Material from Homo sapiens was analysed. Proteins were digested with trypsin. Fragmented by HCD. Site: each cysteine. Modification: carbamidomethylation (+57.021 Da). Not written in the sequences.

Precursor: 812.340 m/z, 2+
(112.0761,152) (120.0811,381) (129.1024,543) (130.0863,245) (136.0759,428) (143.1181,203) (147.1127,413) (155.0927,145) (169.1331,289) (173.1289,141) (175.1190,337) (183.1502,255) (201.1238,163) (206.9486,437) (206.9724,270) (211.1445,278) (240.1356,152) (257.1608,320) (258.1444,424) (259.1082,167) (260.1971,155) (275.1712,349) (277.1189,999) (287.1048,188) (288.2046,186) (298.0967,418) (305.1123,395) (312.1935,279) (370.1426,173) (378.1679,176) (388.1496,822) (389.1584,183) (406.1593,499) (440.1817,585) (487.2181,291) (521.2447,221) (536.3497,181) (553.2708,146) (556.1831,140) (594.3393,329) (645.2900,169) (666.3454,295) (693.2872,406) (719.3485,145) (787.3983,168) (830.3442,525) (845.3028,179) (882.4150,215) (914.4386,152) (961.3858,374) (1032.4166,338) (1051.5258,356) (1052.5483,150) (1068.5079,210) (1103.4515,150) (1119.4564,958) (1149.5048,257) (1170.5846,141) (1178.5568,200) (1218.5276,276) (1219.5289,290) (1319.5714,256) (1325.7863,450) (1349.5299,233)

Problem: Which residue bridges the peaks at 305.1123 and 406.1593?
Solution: The two peaks differ by 101.0470; this matches threonine (T), residue mass 101.0477.

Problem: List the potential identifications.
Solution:
#1 [Acetyl]-DFTVSAMHGDMDQK	99%

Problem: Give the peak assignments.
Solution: {"147.11": "y1", "275.17": "y2", "521.24": "y4", "693.29": "y6", "830.34": "y7", "961.39": "y8", "1032.42": "y9", "1119.46": "y10", "1218.53": "y11", "1319.57": "y12", "305.11": "b2", "406.16": "b3", "1103.45": "b10", "1349.53": "b12", "129.10": "y1-H2O", "130.09": "y1-NH3", "257.16": "y2-H2O", "258.14": "y2-NH3", "287.10": "b2-H2O", "388.15": "b3-H2O", "487.22": "b4-H2O", "645.29": "b6-H2O", "277.12": "a2", "378.17": "a3", "173.13": "internal TV-CO", "201.12": "internal TV", "120.08": "imm F", "1219.53": "y11+i"}

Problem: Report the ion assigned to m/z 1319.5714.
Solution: The ion y12 accounts for m/z 1319.5714: the last 12 residues (TVSAMHGDMDQK), charge 1+.

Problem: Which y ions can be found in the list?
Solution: y1, y2, y4, y6, y7, y8, y9, y10, y11 and y12.